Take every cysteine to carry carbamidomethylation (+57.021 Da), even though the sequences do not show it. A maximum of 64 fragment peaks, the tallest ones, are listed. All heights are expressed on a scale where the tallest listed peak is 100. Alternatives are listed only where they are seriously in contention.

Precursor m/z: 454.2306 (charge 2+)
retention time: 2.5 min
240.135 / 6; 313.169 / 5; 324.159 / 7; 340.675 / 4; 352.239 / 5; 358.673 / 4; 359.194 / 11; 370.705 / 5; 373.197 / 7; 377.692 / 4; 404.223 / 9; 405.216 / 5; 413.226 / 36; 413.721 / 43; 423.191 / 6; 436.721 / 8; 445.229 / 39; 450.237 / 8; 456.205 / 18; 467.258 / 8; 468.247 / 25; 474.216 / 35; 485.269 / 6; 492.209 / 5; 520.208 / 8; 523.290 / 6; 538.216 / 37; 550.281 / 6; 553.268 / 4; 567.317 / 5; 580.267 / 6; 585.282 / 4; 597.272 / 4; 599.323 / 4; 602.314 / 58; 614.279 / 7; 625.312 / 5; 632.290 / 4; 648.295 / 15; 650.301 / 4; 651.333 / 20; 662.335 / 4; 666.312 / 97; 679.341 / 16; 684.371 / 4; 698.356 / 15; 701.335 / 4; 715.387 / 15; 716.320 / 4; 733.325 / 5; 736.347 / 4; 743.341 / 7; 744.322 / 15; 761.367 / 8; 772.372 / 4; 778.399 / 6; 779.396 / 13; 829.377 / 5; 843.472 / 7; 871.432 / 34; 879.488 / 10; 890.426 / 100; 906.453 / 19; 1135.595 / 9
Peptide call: QIKDM[+15.9949]EK
Probability correct: 0.98
Mods: oxidation on M5 | Calculated monoisotopic mass: 906.4481 Da | Cleavages seen: 4 of 6 | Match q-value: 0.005 | Protein match: EF-hand domain-containing protein D2 (Efhd2, Q9D8Y0) | Residues the ladder does not order: M5-K7
Peaks accounted for:
| m/z | ion |
|---|---|
| 359.194 | y3-CH4SO |
| 423.191 | y3 |
| 445.229 | parent-H2O++ |
| 467.258 | b4-H2O |
| 468.247 | b4-NH3 |
| 474.216 | y4-CH4SO |
| 485.269 | b4 |
| 520.208 | y4-H2O |
| 538.216 | y4 |
| 602.314 | y5-CH4SO |
| 648.295 | y5-H2O |
| 666.312 | y5 |
| 743.341 | b6-H2O |
| 744.322 | b6-NH3 |
| 779.396 | y6 |

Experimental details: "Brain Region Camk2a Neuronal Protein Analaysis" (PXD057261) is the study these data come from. Organism of origin: Mus musculus. Recorded for this sample: extract: BONCAT-labelled protein enrichment (DBCO beads). Enzyme: trypsin. The mass spectrometer used for acquisition was timsTOF Pro.